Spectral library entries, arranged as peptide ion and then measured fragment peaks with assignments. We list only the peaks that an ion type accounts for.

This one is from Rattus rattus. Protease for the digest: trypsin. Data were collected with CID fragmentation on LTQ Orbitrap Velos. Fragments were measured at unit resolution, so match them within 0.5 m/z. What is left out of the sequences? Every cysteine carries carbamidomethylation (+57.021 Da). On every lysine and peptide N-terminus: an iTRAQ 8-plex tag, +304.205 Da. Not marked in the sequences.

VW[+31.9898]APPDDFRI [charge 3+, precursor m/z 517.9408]
311.87: 10 b2 2+,
324.36: 2 y5-H2O 2+,
347.39: 11 b3 2+,
395.83: 3 b4 2+,
404.42: 9 b1,
421.46: 7 y7-H2O 2+,
430.46: 100 y7 2+,
435.34: 3 y3,
465.76: 3 y8 2+,
550.36: 3 y4,
575.04: 3 y9 2+,
622.39: 17 b2,
623.44: 3 b2 M+1,
665.42: 4 y5,
666.44: 1 y5 M+1,
693.47: 57 b3,
694.43: 14 b3 M+1,
711.15: 11 b9 2+,
762.49: 23 y6,
763.47: 8 y6 M+1,
859.56: 22 y7,
860.52: 9 y7 M+1,
930.64: 1 y8
Assignment confidence: 90%

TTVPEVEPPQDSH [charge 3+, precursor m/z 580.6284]
292.24: 3 y5 2+,
340.77: 41 y6 2+,
455.20: 34 y8 2+,
466.27: 17 b6 2+,
468.31: 3 y4-H2O,
507.37: 4 b2,
530.84: 22 b7 2+,
588.35: 4 b3-H2O,
606.39: 65 b3,
607.48: 9 b3 M+1,
680.33: 100 y6,
681.32: 19 y6 M+1,
791.43: 4 y7-H2O,
809.39: 12 y7,
832.54: 13 b5,
908.45: 4 y8,
931.62: 4 b6,
1060.62: 21 b7,
1061.62: 9 b7 M+1
Assignment confidence: 99%

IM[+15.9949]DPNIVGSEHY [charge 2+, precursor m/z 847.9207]
301.26: 7 y2-H2O,
319.24: 14 y2,
418.41: 20 b1,
565.39: 6 b2,
592.30: 26 y5,
680.46: 78 b3,
681.48: 17 b3 M+1,
691.41: 18 y6,
757.65: 20 b11 2+,
804.50: 5 y7,
891.50: 8 b5,
997.58: 8 y9-H2O,
1004.63: 19 b6,
1005.60: 6 b6 M+1,
1015.56: 100 y9,
1016.57: 41 y9 M+1,
1103.70: 25 b7,
1104.66: 10 b7 M+1,
1130.58: 6 y10,
1160.68: 7 b8,
1277.58: 9 y11,
1376.70: 27 b10,
1377.71: 13 b10 M+1
Assignment confidence: 99%